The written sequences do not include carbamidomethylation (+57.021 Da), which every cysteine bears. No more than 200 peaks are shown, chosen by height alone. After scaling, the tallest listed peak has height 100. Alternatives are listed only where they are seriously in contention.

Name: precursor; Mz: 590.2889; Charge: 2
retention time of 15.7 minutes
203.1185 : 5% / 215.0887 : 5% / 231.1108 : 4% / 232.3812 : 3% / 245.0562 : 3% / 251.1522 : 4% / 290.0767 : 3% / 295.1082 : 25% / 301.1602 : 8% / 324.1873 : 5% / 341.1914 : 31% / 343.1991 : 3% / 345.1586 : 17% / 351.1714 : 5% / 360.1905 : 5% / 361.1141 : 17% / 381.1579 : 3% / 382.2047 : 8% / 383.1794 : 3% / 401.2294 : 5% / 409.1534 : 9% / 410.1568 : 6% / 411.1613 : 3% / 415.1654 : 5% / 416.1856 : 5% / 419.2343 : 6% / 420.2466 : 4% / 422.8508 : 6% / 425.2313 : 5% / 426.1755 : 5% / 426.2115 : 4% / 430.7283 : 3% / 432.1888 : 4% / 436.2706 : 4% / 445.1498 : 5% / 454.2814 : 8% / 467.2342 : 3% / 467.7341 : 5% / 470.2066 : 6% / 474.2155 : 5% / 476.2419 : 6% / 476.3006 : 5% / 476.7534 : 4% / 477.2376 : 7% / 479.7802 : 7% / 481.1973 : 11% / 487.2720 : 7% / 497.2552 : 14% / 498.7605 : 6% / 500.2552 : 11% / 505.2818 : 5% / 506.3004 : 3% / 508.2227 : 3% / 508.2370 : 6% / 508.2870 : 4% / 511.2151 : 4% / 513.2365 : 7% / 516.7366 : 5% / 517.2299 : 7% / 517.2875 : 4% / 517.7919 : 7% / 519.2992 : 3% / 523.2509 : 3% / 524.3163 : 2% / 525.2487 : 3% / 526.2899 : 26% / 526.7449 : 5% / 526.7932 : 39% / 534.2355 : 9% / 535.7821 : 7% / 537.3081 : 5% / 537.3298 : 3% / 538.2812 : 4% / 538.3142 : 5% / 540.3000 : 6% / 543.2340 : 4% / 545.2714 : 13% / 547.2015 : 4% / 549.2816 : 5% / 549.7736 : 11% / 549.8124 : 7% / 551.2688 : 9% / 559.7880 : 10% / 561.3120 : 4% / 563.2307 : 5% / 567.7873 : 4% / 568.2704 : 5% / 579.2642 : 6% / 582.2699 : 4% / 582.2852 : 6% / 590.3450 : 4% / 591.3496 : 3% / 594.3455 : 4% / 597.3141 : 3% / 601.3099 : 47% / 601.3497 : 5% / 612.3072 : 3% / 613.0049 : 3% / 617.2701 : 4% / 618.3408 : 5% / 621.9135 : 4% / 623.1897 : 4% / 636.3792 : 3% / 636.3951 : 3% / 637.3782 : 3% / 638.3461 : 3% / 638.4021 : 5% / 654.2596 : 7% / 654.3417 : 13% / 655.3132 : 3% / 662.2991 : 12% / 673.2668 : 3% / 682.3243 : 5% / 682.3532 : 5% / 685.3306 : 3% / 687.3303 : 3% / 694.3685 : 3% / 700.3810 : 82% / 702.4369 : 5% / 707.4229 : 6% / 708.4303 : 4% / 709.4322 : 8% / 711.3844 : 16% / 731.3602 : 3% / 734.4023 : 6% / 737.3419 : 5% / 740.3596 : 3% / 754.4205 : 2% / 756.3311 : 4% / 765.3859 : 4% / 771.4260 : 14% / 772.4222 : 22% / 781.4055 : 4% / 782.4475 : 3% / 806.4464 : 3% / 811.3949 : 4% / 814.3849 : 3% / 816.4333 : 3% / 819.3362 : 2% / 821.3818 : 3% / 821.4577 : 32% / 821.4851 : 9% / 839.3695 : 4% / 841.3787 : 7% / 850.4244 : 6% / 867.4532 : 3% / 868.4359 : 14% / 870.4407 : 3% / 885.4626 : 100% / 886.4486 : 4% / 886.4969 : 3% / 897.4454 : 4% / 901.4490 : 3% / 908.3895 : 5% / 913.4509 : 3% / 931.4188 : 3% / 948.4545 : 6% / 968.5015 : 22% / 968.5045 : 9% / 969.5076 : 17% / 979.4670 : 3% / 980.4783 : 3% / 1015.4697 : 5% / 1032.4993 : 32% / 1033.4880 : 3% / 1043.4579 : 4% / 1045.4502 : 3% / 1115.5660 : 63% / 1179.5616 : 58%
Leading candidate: FM[Oxidation]NAVM[Oxidation]LHGK
ID confidence: 99%
Elemental formula: C51H82N14O14S2; Calculated mass: 1178.5576 Da; Error: +4.8 ppm; Share of listed intensity explained: 43%; Cleavages seen: 8 of 9; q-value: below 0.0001; From protein: Small ribosomal subunit protein uS7 (rpsG, Q57CQ4); Residues: 26-35; Species: Brucella abortus; Observed mass: 1178.563 Da; Stretches of unproven order: H8-G9
Peak labels: 885.4626: y8, 700.3810: y6, 1179.5616: precursor, 601.3099: y5, 1032.4993: y9, 821.4577: y8-CH4SO, 341.1914: y3, 295.1082: b2, 968.5015: y9-CH4SO, 345.1586: b3-CH4SO, 969.5076: y9-CH4SO M+1, 497.2552: VM[Oxidation]LH internal, 771.4260: y7, 868.4359: y8-NH3, 662.2991: b6-CH4SO, 551.2688: a5, 409.1534: b3, 454.2814: y4, 301.1602: y5++, 517.2299: b9++, 579.2642: b5, 707.4229: y7-CH4SO, 508.2370: b9-H2O++, 1015.4697: y9-NH3, 839.3695: b7, 231.1108: b2-CH4SO, 432.1888: M[Oxidation]NAV internal, 708.4303: y7-CH4SO M+1, 636.3792: y6-CH4SO, 637.3782: y6-CH4SO M+1, 821.3818: b7-H2O, 381.1579: a3

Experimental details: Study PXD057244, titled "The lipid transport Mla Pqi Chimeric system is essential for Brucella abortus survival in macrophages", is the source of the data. The sample was sourced from Brucella abortus. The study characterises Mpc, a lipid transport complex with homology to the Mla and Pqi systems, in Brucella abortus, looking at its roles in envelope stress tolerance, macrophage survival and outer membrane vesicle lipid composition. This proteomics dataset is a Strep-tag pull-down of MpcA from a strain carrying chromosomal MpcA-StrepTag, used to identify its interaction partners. Sample details: material: cell lysate; extract: Strep-tag affinity pull-down of MpcA (MagStrep XT beads). Proteolysis was carried out with trypsin. MS instrument: timsTOF Pro.